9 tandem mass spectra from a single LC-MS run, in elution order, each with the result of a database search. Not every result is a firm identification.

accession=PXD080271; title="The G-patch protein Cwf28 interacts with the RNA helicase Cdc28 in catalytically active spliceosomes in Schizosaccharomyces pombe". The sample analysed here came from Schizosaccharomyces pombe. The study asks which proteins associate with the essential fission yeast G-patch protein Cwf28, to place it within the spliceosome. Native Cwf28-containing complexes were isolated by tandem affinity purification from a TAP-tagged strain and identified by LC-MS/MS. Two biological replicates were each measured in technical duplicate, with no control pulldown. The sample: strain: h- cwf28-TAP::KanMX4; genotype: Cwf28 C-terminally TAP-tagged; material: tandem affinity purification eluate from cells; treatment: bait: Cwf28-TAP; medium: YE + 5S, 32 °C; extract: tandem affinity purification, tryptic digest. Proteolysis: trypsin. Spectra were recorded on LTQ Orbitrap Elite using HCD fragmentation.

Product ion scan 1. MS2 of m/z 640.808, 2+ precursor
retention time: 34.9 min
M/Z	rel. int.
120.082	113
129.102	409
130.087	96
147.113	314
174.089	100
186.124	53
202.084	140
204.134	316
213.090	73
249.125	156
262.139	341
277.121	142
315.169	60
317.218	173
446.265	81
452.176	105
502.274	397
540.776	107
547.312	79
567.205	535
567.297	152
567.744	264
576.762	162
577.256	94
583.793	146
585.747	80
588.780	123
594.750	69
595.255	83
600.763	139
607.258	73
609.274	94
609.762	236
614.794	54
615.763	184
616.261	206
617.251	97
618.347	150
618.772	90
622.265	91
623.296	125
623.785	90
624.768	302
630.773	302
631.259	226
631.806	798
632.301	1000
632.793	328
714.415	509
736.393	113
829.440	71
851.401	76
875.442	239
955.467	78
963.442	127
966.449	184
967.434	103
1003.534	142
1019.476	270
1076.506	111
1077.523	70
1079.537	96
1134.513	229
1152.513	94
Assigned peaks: y1-H2O (129.102), y1-NH3 (130.087), y1 (147.113), a2 (174.089), b2 (202.084), y2 (262.139), b3 (315.169), b4 (452.176), b5 (567.205), y10^2 (583.793), precursor-H2O^2 (631.806), precursor-NH3^2 (632.301), y6 (714.415), y7 (829.440), y8 (966.449), b9 (1019.476), y9 (1079.537), b10 (1134.513)
Candidates, best first:
1. NSLDDPNLKDK with a sodium ion in place of a proton (+21.982 Da) (unlocalised) [0.90]

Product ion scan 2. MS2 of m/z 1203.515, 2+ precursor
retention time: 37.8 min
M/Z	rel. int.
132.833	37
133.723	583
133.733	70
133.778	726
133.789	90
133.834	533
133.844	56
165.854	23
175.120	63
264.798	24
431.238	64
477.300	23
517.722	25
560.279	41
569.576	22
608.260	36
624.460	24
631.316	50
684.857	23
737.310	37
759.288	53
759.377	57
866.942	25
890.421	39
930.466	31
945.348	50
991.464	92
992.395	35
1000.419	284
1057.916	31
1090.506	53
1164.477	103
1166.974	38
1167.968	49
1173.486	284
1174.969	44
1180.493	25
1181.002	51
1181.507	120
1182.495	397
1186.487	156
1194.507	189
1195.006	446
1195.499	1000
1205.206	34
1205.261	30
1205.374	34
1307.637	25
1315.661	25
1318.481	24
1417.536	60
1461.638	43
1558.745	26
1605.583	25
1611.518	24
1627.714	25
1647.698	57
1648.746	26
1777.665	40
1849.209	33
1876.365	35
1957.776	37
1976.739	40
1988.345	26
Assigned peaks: y1 (175.120), y3 (431.238), y4 (560.279), b5 (608.260), y5 (631.316), b6 (759.288), y7 (759.377), y8 (890.421), b8 (945.348), y9 (991.464), y18^2 (1000.419), y19^2 (1057.916), precursor-H2O^2 (1194.507), precursor-NH3^2 (1195.006), precursor-NH3^2 M+1 (1195.499), b18-H2O (1957.776)
Candidates, best first:
1. YKDSNEGEQNEVTMGAAEQQR + a sodium ion in place of a proton (+21.982 Da) (site open) [0.90]

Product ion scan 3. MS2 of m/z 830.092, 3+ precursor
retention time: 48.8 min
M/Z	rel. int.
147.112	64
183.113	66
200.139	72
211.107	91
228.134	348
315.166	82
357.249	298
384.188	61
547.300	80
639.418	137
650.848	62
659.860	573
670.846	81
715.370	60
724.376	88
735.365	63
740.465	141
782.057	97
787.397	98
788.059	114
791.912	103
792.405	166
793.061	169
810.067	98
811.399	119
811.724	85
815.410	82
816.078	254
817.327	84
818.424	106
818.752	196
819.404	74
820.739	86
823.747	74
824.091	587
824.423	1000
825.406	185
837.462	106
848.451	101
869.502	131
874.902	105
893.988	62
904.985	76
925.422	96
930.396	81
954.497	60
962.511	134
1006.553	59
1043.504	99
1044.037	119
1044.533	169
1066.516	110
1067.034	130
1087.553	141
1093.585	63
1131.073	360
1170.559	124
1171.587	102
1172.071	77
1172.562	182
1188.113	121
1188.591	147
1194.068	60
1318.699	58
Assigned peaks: y1 (147.112), a2 (200.139), b2-NH3 (211.107), b2 (228.134), b3 (315.166), y3 (357.249), b4-H2O (384.188), y10^2 (547.300), y6 (639.418), y12-H2O^2 (650.848), y12^2 (659.860), y13^2 (735.365), y7 (740.465), y14^2 (791.912), precursor-H2O^3 (824.091), precursor-NH3^3 (824.423), y15^2 (848.451), y8 (869.502), b15^2 (874.902), y16^2 (904.985), b16^2 (925.422), y17^2 (962.511), y9 (1006.553), y18^2 (1044.037), y18^2 M+1 (1044.533), b19^2 (1066.516), y19^2 (1087.553), y10 (1093.585), y20^2 (1131.073), b10 (1170.559), b21^2 (1171.587), y21^2 (1188.113), y12 (1318.699)
Candidates, best first:
1. LNSSYDLLIEPQSHETPGKPLK with a sodium ion in place of a proton (+21.982 Da); the site is not settled [0.90]

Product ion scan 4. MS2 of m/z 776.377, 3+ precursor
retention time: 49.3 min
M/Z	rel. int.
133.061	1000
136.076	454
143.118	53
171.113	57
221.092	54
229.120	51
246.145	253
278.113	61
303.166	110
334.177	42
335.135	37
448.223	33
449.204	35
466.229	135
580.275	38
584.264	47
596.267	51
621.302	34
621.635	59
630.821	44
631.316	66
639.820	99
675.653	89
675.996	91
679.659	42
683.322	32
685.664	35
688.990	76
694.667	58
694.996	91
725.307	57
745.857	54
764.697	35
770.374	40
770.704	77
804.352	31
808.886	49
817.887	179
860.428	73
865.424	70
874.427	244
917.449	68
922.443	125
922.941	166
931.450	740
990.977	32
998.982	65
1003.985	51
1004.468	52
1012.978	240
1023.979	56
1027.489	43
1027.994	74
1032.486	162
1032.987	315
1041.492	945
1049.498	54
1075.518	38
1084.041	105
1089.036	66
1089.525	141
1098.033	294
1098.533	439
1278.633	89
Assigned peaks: y1 (133.061), imm(Y) (136.076), GL-CO internal (143.118), GL internal (171.113), YG internal (221.092), y2-NH3 (229.120), y2 (246.145), NY internal (278.113), y3 (303.166), YGL internal (334.177), NYG internal (335.135), y4-NH3 (449.204), y4 (466.229), y5 (580.275), PDSGLN internal (584.264), b5 (596.267), b11^2 (639.820), b6 (725.307), b13^2 (745.857), precursor-H2O^3 (770.374), precursor-NH3^3 (770.704), b15-H2O^2 (808.886), b15^2 (817.887), b16-H2O^2 (865.424), b16^2 (874.427), b17-H2O^2 (922.443), b17-NH3^2 (922.941), b17^2 (931.450), b18-H2O^2 (1003.985), b18-NH3^2 (1004.468), b18^2 (1012.978), b19-H2O^2 (1032.486), b19-NH3^2 (1032.987), b19^2 (1041.492), y10 (1049.498), b20-H2O^2 (1089.036), b20-NH3^2 (1089.525), b20^2 (1098.033), b20^2 M+1 (1098.533), b11 (1278.633)
Candidates, best first:
1. ETEVHEKPSQLPDSGLNYGLN [0.98]
Cleavage: one end was not made by the enzyme
Residues the ladder does not order: E1-H5, K7-L11, P12-D13, S14-G15

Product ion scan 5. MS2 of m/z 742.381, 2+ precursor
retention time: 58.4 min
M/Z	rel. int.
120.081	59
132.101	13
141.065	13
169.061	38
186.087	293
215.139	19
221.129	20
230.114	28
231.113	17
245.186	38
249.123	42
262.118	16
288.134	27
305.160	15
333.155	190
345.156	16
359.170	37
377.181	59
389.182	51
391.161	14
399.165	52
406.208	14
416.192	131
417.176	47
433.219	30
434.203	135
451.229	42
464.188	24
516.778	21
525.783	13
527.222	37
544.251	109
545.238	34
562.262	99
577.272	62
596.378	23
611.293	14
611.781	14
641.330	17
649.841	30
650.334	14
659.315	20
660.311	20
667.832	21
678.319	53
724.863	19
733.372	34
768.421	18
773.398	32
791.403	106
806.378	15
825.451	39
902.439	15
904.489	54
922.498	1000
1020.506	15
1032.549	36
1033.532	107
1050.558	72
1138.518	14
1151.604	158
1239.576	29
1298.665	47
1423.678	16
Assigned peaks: imm(F) (120.081), y1 (132.101), b2-NH3 (169.061), b2 (186.087), LT internal (215.139), FT-CO internal (221.129), TQ internal (230.114), FT-H2O internal (231.113), y2 (245.186), FT internal (249.123), NF internal (262.118), a3 (305.160), b3 (333.155), FTQ-H2O internal (359.170), FTQ internal (377.181), a4 (406.208), b4-H2O (416.192), b4-NH3 (417.176), b4 (434.203), PGGDH internal (464.188), y10-H2O^2 (516.778), y10^2 (525.783), b5-H2O (544.251), b5-NH3 (545.238), b5 (562.262), PGGDHL internal (577.272), y5 (596.378), b12-NH3^2 (611.781), y12-NH3^2 (641.330), y12^2 (649.841), b6 (659.315), b13-H2O^2 (667.832), precursor-H2O^2 (733.372), y7 (768.421), y8 (825.451), y9-H2O (904.489), y9 (922.498), y10-H2O (1032.549), y10-NH3 (1033.532), y10 (1050.558), b11 (1138.518), y11 (1151.604), b12 (1239.576), y12 (1298.665)
Candidates, best first:
1. ANFTQPGGDHLTLL [0.99]
Cleavage: one end was not made by the enzyme
Residues the ladder does not order: A1-N2, G8-D9, H10-L11

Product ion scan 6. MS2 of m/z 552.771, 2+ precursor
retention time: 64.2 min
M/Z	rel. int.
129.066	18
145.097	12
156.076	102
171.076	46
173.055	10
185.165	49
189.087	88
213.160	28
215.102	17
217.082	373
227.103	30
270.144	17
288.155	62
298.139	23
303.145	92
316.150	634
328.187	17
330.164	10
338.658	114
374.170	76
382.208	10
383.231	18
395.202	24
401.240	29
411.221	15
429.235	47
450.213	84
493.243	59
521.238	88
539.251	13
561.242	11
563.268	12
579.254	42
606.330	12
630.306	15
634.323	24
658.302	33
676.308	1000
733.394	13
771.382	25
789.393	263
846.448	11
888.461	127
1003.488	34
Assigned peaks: y1 (156.076), VL-CO internal (185.165), a2 (189.087), VL internal (213.160), DV internal (215.102), b2 (217.082), PE internal (227.103), a3 (288.155), b3-H2O (298.139), y2 (303.145), b3 (316.150), DVL internal (328.187), y5^2 (338.658), PEF internal (374.170), y6^2 (395.202), a4 (401.240), b4-H2O (411.221), b4 (429.235), y3 (450.213), y8-H2O^2 (493.243), PEFF internal (521.238), y4-H2O (561.242), y4 (579.254), y5-H2O (658.302), y5 (676.308), y6-H2O (771.382), y6 (789.393), y7 (888.461), y8 (1003.488)
Candidates, best first:
1. TDVLPEFFH [0.99]
Cleavage: one end was not made by the enzyme
Residues the ladder does not order: none

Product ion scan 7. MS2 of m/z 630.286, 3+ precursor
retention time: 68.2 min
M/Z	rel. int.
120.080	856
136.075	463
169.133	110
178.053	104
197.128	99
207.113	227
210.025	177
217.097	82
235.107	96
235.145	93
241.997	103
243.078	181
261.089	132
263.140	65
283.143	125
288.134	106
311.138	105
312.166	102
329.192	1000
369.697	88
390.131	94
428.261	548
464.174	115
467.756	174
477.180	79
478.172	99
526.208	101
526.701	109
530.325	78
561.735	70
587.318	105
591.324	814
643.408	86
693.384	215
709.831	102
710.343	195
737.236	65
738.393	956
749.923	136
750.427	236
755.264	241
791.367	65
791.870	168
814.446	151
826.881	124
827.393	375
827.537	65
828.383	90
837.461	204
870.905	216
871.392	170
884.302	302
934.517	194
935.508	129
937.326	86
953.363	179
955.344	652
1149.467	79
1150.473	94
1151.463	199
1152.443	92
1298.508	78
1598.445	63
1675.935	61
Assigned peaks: imm(F) (120.080), imm(Y) (136.075), PV-CO internal (169.133), PV internal (197.128), a2 (207.113), b2-H2O (217.097), b2 (235.107), YV-CO internal (235.145), YV internal (263.140), YF-CO internal (283.143), b3-H2O (288.134), YF internal (311.138), y3-NH3 (312.166), y3 (329.192), y6^2 (369.697), y4 (428.261), y8^2 (467.756), y5 (591.324), y6 (738.393), b6 (755.264), y7 (837.461), y15^2 (871.392), b7 (884.302), y8 (934.517), b8-H2O (937.326), b8 (955.344), b10 (1151.463)
Candidates, best first:
1. FSAYFDEAPVFYVPGR and an aluminium ion in place of three protons (+23.958 Da), position not fixed by the fragments [0.90]

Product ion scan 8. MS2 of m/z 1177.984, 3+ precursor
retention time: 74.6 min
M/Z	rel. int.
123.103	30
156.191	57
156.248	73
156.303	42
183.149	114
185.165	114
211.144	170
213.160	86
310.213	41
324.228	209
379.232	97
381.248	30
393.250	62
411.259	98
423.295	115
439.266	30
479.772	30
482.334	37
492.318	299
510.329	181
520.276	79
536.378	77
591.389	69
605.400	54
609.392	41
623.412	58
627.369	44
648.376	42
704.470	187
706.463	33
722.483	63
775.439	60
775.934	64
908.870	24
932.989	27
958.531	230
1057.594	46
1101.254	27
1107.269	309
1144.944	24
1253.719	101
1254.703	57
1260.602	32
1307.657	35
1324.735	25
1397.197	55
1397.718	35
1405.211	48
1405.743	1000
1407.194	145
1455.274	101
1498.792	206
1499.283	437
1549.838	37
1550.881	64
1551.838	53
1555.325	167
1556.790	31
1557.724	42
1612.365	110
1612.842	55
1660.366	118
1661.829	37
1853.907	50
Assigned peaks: IP-CO internal (183.149), a2 (185.165), IP internal (211.144), b2 (213.160), b3 (310.213), IPI internal (324.228), PVVP internal (393.250), PILS internal (411.259), b4 (423.295), PNVK internal (439.266), y8^2 (479.772), PILSV internal (510.329), y4 (520.276), b5 (536.378), b6-H2O (605.400), b6 (623.412), y11^2 (627.369), y5 (648.376), b7-H2O (704.470), b7 (722.483), y14^2 (775.934), y17^2 (932.989), y8 (958.531), y9 (1057.594), y31^3 (1107.269), y11 (1253.719), y24^2 (1307.657), y26-NH3^2 (1397.197), y26^2 (1405.743), y27^2 (1455.274), y28^2 (1498.792), y28^2 M+1 (1499.283), y14 (1550.881), y29^2 (1555.325), y31^2 (1660.366)
Candidates, best first:
1. VIPILSVPVSTFETALGEQPQ[+0.9840]APVVPNVKPFEK [0.75]
2. VIPILSVPVSTFETALGEQ[+0.9840]PQAPVVPNVKPFEK [0.10]
3. none of these [0.15]

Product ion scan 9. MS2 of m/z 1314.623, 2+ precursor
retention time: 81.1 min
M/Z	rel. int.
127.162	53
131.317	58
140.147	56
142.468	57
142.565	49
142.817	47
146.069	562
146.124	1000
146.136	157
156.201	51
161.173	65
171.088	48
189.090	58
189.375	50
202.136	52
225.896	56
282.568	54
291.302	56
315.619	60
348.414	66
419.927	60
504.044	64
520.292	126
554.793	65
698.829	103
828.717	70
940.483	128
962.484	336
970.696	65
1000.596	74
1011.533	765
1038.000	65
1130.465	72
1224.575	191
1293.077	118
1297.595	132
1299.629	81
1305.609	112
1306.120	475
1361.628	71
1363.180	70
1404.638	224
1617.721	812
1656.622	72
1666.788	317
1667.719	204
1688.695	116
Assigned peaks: y4 (520.292), y8 (940.483), b9 (962.484), y9 (1011.533), b11 (1224.575), precursor-H2O^2 (1305.609), precursor-NH3^2 (1306.120), y12 (1404.638), b14 (1617.721), y14 (1666.788)
Candidates, best first:
1. SLGINNLLDFDFMDAPPPETLMR with a sodium ion in place of a proton (+21.982 Da); the site is not settled [0.25]
2. none of these [0.75]